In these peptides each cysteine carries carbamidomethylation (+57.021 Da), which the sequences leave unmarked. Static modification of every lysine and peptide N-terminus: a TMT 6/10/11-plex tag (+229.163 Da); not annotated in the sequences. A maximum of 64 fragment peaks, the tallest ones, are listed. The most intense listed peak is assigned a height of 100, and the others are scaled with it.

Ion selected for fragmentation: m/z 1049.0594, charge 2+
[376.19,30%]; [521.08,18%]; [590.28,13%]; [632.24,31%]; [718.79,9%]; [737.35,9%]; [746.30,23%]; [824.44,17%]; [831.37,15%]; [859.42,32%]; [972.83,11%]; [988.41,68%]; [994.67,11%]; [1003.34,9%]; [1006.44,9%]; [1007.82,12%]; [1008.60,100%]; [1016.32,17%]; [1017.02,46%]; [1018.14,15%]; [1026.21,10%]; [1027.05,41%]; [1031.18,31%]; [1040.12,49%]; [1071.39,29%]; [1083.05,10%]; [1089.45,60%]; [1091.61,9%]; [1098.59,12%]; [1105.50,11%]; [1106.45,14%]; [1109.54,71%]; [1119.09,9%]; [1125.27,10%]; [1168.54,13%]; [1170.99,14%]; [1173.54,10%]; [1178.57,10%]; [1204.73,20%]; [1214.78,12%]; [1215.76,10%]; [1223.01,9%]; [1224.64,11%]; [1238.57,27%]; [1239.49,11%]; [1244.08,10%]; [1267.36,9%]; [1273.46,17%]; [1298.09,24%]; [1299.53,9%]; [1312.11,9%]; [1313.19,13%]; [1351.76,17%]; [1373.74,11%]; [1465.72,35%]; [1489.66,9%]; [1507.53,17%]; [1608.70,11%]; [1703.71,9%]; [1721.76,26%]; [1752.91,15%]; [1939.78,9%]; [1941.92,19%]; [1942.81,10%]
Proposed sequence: DTGENLETPSSFTIK (firm)
PTMs: only the fixed ones; Bond coverage: 11 of 14; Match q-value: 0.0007; Residues whose order the peaks leave open: T2-E4, P9-S10
Ions assigned:
mz,ion
376.19,y(1)
590.28,y(3)
632.24,b(4)
737.35,y(4)
746.30,b(5)
824.44,y(5)
831.37,a(6)
859.42,b(6)
988.41,b(7)
1008.60,y(7)
1040.12,p-H2O++
1071.39,b(8)-H2O
1089.45,b(8)
1091.61,y(8)-H2O
1109.54,y(8)
1168.54,b(9)-H2O
1238.57,y(9)
1239.49,y(9) M+1
1273.46,b(10)
1351.76,y(10)
1465.72,y(11)
1489.66,b(12)-H2O
1507.53,b(12)
1608.70,b(13)
1703.71,b(14)-H2O
1721.76,b(14)
1752.91,y(14)

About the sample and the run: The sample comes from Homo sapiens. Enzymatic digestion was performed using trypsin. Precursors were fragmented using CID; instrument: Orbitrap Fusion. Fragment m/z values are accurate only to about 0.5.